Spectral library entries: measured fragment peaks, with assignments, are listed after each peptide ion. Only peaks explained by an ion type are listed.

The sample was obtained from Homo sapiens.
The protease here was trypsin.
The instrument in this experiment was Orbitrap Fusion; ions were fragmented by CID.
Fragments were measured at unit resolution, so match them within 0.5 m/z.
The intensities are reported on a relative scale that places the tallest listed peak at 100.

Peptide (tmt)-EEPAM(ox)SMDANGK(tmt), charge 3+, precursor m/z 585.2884
376.36	25	y1
433.34	64	y2
445.86	50	b6^2
488.34	29	b2
502.55	71	b7-H2O^2
511.32	31	b7^2
530.31	30	y3-NH3
547.30	67	y3
548.36	12	y3 13C
549.76	24	y8^2
559.89	35	b8-H2O^2
568.94	100	b8^2
595.44	12	b9-H2O^2
601.32	22	y4-NH3
604.38	72	b9^2
618.34	23	y4
656.28	29	b4
661.48	24	b10^2
680.91	12	b11-H2O^2
733.56	45	y5
803.25	46	b5
Assignment confidence: 99%